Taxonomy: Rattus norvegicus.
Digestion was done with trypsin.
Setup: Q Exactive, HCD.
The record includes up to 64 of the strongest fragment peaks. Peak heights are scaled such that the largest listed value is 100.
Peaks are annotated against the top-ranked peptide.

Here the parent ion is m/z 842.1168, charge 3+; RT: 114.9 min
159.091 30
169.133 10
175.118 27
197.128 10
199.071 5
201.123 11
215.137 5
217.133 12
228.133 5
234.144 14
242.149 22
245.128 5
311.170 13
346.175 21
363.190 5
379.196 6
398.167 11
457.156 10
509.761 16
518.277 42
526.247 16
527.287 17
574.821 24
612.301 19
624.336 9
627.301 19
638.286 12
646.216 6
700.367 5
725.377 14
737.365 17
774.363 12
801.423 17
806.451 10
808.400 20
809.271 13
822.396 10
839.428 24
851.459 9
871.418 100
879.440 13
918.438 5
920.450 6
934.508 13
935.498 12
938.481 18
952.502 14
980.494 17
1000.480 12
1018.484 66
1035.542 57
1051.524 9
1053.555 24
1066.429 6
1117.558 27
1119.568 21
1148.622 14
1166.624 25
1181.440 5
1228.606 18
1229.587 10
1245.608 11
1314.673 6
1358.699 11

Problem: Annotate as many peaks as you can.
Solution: 234.14 = y2; 363.19 = y3; 526.25 = y4; 627.30 = y5; 774.36 = y6; 871.42 = y7; 1018.48 = y8; 1117.56 = y9; 1245.61 = y10; 1358.70 = y11; 612.30 = b6; 725.38 = b7; 839.43 = b8; 952.50 = b9; 1053.56 = b10; 1166.62 = b11; 1000.48 = y8-H2O; 1228.61 = y10-NH3; 822.40 = b8-NH3; 934.51 = b9-H2O; 935.50 = b9-NH3; 1035.54 = b10-H2O; 1148.62 = b11-H2O; 228.13 = a3; 197.13 = internal-LT-H2O; 215.14 = internal-LT; 217.13 = internal-FP-CO; 242.15 = internal-QI; 245.13 = internal-FP; 346.18 = internal-PFT; 398.17 = internal-PGDQ; 624.34 = internal-PGDQIL

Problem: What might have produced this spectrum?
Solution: TPGDQILNLTILQVFPFTYESK
Confidence: very strong

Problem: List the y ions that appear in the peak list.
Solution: y2, y3, y4, y5, y6, y7, y8, y9, y10 and y11.